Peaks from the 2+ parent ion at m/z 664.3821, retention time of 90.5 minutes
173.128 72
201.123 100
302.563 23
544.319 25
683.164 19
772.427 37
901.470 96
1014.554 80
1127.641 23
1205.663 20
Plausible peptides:
  TVLLEIDLQGAR, 90%
PTMs: none
Molecular formula: C58H102N16O19
Precursor mass error: -0.8 ppm
Share of listed intensity explained: 87%
Backbone bonds with an ion: 5 of 11
Protein: Guanylate kinase (gmk, A0AAJ5VEB2)
Position in protein: 213-224
Neutral mass: 1326.750 Da
Order not fixed by the main ion series: T1-V2, I6-D7, L8-R12
Explained peaks: 544.319 y5 | 772.427 y7 | 901.470 y8 | 1014.554 y9 | 1127.641 y10 | 201.123 b2 | 173.128 a2

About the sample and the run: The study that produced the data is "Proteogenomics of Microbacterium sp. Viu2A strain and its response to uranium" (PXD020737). Species of origin: Microbacterium sp. Sample details: strain: Viu2A. Digestion protease: trypsin. The mass spectrometer used for acquisition was Q Exactive HF.